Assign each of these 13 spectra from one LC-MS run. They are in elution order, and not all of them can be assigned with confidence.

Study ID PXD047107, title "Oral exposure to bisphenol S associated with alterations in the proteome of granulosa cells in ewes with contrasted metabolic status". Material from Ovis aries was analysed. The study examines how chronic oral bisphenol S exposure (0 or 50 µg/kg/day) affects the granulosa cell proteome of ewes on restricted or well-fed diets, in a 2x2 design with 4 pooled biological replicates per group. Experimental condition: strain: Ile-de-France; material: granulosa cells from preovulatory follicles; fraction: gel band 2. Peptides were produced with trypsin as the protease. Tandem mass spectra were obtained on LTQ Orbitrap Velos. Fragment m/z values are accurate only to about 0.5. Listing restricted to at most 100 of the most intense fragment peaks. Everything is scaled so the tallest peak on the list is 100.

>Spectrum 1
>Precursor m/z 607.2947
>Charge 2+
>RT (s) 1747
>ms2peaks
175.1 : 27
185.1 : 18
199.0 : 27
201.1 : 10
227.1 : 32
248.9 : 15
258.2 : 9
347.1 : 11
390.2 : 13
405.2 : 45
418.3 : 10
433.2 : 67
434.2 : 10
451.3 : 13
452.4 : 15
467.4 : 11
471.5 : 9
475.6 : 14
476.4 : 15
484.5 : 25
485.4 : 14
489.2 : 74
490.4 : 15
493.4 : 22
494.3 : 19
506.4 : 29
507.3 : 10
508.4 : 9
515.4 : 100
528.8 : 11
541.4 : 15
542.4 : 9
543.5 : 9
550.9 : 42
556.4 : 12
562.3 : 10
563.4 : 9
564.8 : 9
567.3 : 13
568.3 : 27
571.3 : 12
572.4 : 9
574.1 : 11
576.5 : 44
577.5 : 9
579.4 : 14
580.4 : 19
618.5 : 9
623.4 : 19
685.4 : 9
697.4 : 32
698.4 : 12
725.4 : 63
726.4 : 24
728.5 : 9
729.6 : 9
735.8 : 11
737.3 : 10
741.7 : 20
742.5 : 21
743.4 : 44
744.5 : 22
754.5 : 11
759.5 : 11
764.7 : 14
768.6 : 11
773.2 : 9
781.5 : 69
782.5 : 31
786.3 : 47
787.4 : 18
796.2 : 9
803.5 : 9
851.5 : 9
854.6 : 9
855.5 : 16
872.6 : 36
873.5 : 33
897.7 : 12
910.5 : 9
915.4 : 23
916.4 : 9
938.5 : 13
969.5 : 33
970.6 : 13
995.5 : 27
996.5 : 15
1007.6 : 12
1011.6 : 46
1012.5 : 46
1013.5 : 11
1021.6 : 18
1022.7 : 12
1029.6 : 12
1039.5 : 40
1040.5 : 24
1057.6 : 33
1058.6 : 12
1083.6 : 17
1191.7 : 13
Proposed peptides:
1. LAPEYEAAATR plus a sodium ion in place of a proton (+21.982 Da), site not determined (confidence 0.90)
Fragment annotation:
175.1  y1
347.1  y3
418.3  y4
489.2  y5
781.5  y7
1029.6  y9
515.4  y9++
550.9  y10++
185.1  b2
433.2  b4
725.4  b6
938.5  b9
1039.5  b10
258.2  y2-H2O
915.4  y8-NH3
1083.6  y10-NH3
405.2  a4
434.2  b4 13C
490.4  y5 13C
726.4  b6 13C
782.5  y7 13C
916.4  y8-NH3 13C
1040.5  b10 13C

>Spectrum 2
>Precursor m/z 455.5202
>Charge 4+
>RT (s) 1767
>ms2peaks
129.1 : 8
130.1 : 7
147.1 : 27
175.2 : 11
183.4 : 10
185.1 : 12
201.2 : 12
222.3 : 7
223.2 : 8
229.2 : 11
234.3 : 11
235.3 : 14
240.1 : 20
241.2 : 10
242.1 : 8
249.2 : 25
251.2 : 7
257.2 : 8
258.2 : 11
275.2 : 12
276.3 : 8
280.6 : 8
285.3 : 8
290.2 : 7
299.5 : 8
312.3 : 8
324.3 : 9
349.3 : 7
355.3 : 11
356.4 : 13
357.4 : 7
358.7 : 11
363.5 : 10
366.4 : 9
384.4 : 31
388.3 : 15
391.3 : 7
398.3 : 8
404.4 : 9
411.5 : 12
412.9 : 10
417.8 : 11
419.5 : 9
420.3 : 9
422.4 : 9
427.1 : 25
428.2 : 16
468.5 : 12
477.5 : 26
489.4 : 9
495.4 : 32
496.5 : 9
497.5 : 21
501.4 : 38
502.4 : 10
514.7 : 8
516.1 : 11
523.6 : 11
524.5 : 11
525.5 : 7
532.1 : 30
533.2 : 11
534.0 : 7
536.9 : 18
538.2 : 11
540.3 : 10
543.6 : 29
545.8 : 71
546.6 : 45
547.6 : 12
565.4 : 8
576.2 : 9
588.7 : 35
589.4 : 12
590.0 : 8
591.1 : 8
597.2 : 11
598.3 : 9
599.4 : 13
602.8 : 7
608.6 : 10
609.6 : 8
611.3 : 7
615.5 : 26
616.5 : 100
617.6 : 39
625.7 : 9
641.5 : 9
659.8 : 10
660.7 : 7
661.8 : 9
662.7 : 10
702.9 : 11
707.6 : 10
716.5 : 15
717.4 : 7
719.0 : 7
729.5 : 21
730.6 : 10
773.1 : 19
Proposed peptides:
1. RKVIEQAQHIN[+0.9840]LLQK (confidence 0.98)
Theoretical neutral mass: 1818.0476 Da
Fragment annotation:
147.1  y1
275.2  y2
388.3  y3
501.4  y4
616.5  y5
729.5  y6
285.3  b2
384.4  b3
497.5  b4
477.5  b8++
545.8  b9++
716.5  b12++
773.1  b13++
258.2  y2-NH3
599.4  y5-NH3
356.4  a3
502.4  y4 13C
617.6  y5 13C
730.6  y6 13C

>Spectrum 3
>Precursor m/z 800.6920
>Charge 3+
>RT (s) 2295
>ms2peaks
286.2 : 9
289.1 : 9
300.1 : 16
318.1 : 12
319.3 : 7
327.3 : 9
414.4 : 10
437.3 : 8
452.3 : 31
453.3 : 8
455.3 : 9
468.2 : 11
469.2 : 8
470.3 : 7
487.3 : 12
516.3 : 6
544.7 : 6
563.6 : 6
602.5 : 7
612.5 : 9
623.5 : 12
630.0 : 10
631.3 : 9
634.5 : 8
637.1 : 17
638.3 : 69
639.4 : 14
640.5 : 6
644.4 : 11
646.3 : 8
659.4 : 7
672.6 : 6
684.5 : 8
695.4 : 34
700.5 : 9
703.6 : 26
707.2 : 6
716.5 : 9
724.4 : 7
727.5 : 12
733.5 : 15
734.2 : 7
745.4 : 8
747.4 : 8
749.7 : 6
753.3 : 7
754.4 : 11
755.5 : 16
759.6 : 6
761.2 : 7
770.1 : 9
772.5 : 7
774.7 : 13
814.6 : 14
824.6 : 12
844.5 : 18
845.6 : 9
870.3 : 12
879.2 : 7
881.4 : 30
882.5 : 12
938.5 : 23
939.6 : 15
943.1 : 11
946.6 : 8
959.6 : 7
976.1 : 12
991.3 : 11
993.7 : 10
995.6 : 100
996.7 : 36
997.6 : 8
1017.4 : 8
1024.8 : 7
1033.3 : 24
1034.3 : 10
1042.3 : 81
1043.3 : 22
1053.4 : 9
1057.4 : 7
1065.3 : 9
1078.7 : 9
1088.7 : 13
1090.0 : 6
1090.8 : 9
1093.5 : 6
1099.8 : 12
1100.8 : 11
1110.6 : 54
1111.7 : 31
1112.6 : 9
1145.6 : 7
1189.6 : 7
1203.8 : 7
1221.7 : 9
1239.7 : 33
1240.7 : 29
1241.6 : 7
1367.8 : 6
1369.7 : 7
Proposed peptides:
1. TTDPTKQC[+71.0371]SKEDGGGWWYNR (confidence 0.90)
Theoretical neutral mass: 2399.0601 Da
Fragment annotation:
289.1  y2
452.3  y3
638.3  y4
824.6  y5
881.4  y6
938.5  y7
995.6  y8
1110.6  y9
1239.7  y10
684.5  y11++
879.2  y14++
943.1  y15++
993.7  y16++
1042.3  y17++
695.4  y17+++
1099.8  y18++
318.1  b3
516.3  b5
644.4  b6
772.5  b7
946.6  b8
703.6  b12++
1093.5  y9-NH3
300.1  b3-H2O
754.4  b7-H2O
453.3  y3 13C
639.4  y4 13C
882.5  y6 13C
939.6  y7 13C
996.7  y8 13C
1111.7  y9 13C
1240.7  y10 13C

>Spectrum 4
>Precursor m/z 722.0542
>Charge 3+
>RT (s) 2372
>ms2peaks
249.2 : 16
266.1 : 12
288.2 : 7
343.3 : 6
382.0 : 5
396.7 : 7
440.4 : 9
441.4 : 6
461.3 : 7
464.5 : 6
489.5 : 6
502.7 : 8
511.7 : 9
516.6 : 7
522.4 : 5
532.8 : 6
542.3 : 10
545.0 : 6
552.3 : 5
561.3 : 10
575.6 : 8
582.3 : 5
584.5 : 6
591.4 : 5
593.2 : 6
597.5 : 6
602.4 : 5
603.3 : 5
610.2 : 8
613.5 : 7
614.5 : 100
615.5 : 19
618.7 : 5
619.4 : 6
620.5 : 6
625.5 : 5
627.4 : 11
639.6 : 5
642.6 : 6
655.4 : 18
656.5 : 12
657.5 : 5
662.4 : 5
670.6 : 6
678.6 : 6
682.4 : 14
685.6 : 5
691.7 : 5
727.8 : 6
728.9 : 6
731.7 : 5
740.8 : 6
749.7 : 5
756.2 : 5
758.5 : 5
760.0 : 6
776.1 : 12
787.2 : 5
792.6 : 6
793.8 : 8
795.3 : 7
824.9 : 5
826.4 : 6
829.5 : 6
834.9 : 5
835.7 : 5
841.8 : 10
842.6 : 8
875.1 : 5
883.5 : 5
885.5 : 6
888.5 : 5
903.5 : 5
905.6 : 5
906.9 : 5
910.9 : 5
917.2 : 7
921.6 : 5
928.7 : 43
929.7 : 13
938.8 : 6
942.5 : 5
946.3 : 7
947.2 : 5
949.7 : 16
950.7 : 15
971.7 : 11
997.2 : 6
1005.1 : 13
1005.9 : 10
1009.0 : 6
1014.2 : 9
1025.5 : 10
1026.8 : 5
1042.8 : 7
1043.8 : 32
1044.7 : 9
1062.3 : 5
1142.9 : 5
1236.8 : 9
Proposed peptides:
1. HQLYIHETVN[+0.9840]SNIPTKLR (confidence 0.95)
Theoretical neutral mass: 2163.1437 Da
Fragment annotation:
288.2  y2
614.5  y5
841.8  y7
928.7  y8
1043.8  y9
522.4  y9++
1142.9  y10
1014.2  y17++
266.1  b2
542.3  b4
655.4  b5
792.6  b6
921.6  b7
561.3  b9++
1236.8  b10
776.1  b13++
1005.1  y17-H2O++
249.2  b2-NH3
627.4  a5
511.7  b8++ or b13-H2O+++
615.5  y5 13C
929.7  y8 13C
1044.7  y9 13C

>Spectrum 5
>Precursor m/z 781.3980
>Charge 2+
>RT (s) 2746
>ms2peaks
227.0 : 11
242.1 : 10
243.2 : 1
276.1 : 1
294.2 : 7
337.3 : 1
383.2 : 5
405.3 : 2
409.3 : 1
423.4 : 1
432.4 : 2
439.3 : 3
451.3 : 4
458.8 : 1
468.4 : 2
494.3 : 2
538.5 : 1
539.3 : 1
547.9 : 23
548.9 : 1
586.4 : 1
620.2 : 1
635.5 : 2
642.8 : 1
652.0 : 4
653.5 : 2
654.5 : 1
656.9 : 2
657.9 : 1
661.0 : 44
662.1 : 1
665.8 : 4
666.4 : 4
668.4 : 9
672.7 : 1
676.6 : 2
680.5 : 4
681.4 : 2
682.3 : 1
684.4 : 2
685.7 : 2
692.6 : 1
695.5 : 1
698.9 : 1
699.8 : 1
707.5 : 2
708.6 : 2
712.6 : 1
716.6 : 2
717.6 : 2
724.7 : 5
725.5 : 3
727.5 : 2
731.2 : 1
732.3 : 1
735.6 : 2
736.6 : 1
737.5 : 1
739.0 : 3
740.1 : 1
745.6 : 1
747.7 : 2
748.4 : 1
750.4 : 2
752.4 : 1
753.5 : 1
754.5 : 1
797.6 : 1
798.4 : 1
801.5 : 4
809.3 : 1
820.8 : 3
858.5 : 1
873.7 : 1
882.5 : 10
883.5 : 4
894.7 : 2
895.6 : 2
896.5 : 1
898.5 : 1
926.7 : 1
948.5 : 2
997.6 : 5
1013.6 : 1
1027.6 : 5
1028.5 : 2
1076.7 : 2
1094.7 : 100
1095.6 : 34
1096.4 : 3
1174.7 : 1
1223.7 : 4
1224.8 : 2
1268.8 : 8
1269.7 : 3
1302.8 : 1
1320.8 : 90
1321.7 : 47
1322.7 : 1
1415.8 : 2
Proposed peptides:
1. LKPEPDTLC[+71.0371]AEFK (confidence 0.90)
Theoretical neutral mass: 1560.7858 Da
Fragment annotation:
494.3  y4
668.4  y5
882.5  y7
997.6  y8
1094.7  y9
547.9  y9++
1223.7  y10
1320.8  y11
661.0  y11++
242.1  b2
468.4  b4
680.5  b6
1268.8  b11
1415.8  b12
1076.7  y9-H2O
652.0  y11-H2O++
451.3  b4-NH3
883.5  y7 13C
1095.6  y9 13C
1224.8  y10 13C
1269.7  b11 13C
1321.7  y11 13C

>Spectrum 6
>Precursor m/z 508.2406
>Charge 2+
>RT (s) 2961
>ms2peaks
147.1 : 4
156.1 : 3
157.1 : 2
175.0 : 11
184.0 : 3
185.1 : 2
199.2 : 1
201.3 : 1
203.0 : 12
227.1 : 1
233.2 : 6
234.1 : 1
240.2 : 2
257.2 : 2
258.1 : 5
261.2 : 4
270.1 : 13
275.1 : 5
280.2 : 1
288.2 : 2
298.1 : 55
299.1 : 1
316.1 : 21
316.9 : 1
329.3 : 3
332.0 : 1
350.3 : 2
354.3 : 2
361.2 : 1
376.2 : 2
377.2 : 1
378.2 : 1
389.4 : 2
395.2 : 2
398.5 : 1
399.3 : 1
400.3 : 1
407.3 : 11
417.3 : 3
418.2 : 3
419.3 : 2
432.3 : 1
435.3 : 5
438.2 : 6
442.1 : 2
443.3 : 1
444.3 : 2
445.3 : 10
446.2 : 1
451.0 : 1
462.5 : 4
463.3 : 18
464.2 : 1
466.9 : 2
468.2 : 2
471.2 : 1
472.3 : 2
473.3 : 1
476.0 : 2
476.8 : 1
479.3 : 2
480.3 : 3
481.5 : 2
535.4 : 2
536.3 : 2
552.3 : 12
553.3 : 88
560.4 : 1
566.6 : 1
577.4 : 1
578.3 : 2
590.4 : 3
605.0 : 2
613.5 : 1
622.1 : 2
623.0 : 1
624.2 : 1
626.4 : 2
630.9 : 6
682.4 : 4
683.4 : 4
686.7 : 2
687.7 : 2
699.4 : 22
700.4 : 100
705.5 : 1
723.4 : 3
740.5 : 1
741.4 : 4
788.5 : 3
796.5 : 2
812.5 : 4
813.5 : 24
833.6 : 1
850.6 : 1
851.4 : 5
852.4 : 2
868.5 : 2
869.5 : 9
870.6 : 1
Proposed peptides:
1. DSLFN[+0.9840]YQK (confidence 0.99)
Theoretical neutral mass: 1014.4658 Da
Fragment annotation:
147.1  y1
275.1  y2
438.2  y3
553.3  y4
700.4  y5
813.5  y6
407.3  y6++
203.0  b2
316.1  b3
463.3  b4
741.4  b6
869.5  b7
257.2  y2-H2O
258.1  y2-NH3
536.3  y4-NH3
298.1  b3-H2O
445.3  b4-H2O
723.4  b6-H2O
851.4  b7-H2O
175.0  a2
288.2  a3
446.2  b4-H2O 13C
464.2  b4 13C
870.6  b7 13C

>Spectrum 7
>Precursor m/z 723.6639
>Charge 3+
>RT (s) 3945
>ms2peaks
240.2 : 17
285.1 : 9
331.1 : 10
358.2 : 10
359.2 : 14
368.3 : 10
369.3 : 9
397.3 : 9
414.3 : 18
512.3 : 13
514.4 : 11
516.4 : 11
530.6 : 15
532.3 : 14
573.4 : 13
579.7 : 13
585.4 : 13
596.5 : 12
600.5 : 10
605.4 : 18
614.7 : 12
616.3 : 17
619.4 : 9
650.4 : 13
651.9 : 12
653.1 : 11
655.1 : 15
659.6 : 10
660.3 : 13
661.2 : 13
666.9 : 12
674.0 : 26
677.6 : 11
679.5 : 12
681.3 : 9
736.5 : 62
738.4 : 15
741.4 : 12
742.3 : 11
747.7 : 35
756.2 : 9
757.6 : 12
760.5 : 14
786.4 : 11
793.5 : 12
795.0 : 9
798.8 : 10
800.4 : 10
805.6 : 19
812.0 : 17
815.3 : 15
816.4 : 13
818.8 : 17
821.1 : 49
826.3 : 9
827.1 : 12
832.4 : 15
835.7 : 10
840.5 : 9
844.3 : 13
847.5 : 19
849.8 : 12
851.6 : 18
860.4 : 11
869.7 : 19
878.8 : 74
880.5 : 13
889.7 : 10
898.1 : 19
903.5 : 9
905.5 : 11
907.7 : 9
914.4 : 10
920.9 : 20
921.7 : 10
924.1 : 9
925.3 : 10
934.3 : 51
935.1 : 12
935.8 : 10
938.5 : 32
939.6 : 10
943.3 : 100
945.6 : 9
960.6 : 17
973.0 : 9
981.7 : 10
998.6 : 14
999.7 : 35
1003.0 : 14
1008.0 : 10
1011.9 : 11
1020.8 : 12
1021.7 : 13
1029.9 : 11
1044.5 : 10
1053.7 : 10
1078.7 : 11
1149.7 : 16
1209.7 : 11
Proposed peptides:
1. GNLEDFFHRN[+0.9840]SDGFFTHK (confidence 0.98)
Theoretical neutral mass: 2167.9712 Da
Fragment annotation:
679.5  y5
736.5  y6
851.6  y7
938.5  y8
1053.7  y9
1209.7  y10
605.4  y10++
674.0  y11++
747.7  y12++
821.1  y13++
878.8  y14++
943.3  y15++
999.7  y16++
414.3  b4
960.6  b8
368.3  y3-NH3
514.4  y4-H2O
397.3  b4-NH3
939.6  y8 13C

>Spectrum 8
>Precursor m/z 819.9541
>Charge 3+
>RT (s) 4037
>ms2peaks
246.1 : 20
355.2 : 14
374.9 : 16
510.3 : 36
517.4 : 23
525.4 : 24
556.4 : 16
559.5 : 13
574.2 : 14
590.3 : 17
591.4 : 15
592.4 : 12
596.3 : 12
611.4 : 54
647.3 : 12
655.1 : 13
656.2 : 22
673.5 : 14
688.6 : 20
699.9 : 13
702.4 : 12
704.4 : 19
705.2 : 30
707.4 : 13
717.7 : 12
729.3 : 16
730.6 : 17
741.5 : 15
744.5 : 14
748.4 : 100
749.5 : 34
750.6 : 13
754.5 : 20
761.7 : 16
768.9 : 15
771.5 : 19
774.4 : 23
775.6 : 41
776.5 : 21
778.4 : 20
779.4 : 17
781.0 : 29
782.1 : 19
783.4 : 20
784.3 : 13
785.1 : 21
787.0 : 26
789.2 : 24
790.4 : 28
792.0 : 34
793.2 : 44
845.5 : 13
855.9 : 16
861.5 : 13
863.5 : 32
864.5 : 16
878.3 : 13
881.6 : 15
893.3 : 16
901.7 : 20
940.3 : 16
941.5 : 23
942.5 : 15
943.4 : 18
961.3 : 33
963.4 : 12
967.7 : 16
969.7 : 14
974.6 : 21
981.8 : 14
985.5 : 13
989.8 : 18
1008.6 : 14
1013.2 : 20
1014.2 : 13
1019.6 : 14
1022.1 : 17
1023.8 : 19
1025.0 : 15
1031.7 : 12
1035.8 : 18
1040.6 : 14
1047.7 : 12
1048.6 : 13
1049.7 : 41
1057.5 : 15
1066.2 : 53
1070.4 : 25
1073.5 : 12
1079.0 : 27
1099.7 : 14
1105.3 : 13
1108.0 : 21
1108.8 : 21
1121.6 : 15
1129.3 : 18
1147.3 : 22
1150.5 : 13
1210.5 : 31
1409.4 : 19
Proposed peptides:
1. SEDGSDC[+57.0215]GDADFDWDHTFSTR and a calcium ion in place of two protons (+37.947 Da), position not fixed by the fragments (confidence 0.90)
Fragment annotation:
510.3  y4
611.4  y5
748.4  y6
374.9  y6++
863.5  y7
1049.7  y8
1121.6  y19++
789.2  b7
961.3  b9
1147.3  b11
574.2  b11++
1409.4  b13
705.2  b13++
855.9  b15++
1048.6  b18++
845.5  y7-H2O
864.5  y7 13C

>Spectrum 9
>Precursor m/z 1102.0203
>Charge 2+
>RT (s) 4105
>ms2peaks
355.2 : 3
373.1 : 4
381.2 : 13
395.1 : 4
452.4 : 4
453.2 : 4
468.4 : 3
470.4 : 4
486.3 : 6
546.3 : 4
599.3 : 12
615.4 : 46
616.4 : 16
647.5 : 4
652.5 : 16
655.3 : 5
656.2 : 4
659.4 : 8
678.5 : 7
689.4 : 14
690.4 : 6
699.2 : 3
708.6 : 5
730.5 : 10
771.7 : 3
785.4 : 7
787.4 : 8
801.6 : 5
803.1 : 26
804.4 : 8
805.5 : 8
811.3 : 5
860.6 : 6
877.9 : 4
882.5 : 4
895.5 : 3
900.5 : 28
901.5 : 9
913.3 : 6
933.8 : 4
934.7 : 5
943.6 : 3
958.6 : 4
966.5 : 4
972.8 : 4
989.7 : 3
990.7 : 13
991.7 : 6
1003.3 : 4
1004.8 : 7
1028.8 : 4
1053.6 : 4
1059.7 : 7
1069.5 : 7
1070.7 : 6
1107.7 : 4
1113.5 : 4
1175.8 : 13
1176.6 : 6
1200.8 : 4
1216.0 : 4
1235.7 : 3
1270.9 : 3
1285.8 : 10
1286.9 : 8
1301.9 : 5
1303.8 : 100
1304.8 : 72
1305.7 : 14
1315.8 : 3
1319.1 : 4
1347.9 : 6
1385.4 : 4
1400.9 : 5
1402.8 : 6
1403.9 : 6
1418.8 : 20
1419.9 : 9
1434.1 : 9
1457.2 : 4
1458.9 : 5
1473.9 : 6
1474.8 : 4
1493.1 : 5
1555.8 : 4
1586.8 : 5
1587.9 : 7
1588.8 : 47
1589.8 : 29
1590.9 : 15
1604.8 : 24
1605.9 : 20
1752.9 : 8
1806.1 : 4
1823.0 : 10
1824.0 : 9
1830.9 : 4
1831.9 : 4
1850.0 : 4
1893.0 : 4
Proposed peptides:
1. IQLEDWN[+0.9840]GRTSTADYASFK (confidence 0.99)
Theoretical neutral mass: 2202.0229 Da
Fragment annotation:
381.2  y3
452.4  y4
615.4  y5
730.5  y6
801.6  y7
989.7  y9
1303.8  y12
652.5  y12++
1418.8  y13
1604.8  y14
803.1  y14++
860.6  y15++
355.2  b3
599.3  b5
785.4  b6
900.5  b7
1301.9  b11
1402.8  b12
1473.9  b13
1588.8  b14
1823.0  b16
1285.8  y12-H2O
1586.8  y14-H2O
1587.9  y14-NH3
1830.9  y16-H2O
882.5  b7-H2O
1893.0  b17-NH3
616.4  y5 13C
901.5  b7 13C
1304.8  y12 13C
1403.9  b12 13C
1419.9  y13 13C
1474.8  b13 13C
1589.8  b14 13C
1605.9  y14 13C
1824.0  b16 13C

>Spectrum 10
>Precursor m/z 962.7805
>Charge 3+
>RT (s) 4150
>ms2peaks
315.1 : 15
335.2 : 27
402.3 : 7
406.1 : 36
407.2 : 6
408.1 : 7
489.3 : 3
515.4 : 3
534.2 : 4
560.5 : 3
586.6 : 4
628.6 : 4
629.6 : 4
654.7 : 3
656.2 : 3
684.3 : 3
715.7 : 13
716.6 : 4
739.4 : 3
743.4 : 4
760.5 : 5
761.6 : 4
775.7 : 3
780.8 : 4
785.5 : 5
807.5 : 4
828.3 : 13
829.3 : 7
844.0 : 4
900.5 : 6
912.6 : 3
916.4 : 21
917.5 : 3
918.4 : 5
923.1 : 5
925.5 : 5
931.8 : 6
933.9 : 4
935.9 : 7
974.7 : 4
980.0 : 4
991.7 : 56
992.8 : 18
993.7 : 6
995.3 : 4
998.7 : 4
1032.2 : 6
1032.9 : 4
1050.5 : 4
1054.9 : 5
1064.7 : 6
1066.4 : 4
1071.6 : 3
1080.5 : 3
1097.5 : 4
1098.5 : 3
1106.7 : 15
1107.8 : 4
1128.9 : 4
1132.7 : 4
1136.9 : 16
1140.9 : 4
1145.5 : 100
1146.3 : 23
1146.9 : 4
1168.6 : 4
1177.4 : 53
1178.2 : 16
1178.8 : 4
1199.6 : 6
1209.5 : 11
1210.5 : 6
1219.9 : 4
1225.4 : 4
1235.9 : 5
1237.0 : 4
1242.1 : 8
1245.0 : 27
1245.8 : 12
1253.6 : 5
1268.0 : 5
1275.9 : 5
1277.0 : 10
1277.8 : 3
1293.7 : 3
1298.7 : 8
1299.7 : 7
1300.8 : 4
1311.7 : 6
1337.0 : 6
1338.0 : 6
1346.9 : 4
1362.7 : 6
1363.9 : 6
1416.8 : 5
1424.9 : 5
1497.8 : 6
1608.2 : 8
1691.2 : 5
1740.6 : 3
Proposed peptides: unknown

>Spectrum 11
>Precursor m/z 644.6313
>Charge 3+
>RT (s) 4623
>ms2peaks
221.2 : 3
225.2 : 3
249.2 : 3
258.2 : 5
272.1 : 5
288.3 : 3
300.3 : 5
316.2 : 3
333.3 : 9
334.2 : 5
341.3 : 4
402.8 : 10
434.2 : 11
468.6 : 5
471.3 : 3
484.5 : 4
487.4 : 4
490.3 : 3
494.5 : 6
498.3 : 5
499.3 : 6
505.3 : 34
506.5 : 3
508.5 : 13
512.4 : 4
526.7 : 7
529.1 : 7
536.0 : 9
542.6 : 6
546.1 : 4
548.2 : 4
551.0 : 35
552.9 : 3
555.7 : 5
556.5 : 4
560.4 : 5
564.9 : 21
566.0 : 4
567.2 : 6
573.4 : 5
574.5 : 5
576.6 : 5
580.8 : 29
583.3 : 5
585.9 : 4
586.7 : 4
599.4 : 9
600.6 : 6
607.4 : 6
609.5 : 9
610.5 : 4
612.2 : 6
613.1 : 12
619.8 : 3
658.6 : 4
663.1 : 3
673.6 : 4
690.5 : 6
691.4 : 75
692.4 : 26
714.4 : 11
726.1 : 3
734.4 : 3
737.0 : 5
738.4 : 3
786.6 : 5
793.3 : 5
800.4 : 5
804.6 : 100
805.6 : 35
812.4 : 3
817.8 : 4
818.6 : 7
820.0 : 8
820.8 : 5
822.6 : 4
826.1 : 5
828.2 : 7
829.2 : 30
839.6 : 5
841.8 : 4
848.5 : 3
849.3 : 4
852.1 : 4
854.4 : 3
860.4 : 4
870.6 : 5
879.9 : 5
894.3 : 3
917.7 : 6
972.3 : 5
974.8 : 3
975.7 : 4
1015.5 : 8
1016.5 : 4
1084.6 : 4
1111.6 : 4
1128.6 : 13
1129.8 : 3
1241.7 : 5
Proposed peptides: none found

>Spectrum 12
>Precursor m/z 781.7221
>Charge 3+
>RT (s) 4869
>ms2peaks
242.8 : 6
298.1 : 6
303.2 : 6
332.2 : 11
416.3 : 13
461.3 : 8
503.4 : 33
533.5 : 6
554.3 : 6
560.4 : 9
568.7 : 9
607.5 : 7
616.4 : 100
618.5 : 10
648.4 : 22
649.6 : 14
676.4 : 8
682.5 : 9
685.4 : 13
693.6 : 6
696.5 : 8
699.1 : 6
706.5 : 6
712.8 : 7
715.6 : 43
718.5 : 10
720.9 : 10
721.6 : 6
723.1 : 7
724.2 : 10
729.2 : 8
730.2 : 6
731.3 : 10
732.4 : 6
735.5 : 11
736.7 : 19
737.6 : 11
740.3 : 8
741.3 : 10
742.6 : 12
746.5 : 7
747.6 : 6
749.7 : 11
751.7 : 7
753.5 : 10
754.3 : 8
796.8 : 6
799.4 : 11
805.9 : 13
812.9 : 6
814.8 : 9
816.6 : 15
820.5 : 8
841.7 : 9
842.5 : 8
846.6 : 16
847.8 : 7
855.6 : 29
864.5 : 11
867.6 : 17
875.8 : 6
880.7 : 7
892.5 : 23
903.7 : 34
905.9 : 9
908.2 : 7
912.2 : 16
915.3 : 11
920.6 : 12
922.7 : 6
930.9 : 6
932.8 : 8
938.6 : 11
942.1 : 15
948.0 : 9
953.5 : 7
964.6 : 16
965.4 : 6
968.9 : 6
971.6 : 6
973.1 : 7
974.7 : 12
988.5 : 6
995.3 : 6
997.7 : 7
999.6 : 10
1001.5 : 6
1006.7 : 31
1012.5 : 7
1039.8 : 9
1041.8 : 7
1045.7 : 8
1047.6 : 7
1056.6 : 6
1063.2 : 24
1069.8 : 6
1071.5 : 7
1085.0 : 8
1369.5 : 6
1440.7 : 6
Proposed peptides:
1. AFLEVNEEGSEAAASTVISIAGR with a sodium ion in place of a proton (+21.982 Da) (unlocalised) (confidence 0.90)
Fragment annotation:
303.2  y3
416.3  y4
503.4  y5
616.4  y6
715.6  y7
816.6  y8
903.7  y9
974.7  y10
1045.7  y11
892.5  y18++
942.1  y19++
1006.7  y20++
1063.2  y21++
332.2  b3
461.3  b4
560.4  b5
685.4  b13++
1440.7  b14
720.9  b14++
864.5  b17++
964.6  b19++
1056.6  b21++
676.4  b13-H2O++
805.9  b16-H2O++
855.6  b17-H2O++
912.2  b18-H2O++
1047.6  b21-H2O++

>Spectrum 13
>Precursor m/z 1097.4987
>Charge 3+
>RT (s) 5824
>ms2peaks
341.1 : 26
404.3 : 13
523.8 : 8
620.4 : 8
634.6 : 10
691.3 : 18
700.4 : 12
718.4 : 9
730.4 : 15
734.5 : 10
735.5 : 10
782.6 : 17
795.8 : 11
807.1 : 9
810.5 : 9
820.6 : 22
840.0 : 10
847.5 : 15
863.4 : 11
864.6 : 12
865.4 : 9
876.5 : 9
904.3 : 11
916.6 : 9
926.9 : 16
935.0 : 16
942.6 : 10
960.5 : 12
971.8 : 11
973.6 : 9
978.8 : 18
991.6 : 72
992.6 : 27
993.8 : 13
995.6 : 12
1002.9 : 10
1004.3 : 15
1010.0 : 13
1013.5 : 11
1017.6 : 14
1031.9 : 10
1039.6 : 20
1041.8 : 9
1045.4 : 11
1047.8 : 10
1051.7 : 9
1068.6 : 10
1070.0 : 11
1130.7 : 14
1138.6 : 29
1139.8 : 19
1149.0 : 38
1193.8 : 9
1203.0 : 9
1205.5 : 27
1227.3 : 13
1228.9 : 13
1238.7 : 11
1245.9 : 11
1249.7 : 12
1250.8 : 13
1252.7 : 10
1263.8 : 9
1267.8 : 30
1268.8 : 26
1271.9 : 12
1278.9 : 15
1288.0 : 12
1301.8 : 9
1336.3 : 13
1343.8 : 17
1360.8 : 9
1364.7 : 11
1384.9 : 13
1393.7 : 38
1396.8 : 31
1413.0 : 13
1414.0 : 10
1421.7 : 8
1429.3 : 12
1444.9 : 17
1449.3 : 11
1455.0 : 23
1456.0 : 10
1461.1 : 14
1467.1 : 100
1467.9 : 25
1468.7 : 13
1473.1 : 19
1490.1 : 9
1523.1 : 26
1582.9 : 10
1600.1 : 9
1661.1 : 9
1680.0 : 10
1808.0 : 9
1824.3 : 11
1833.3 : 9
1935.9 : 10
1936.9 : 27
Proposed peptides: unknown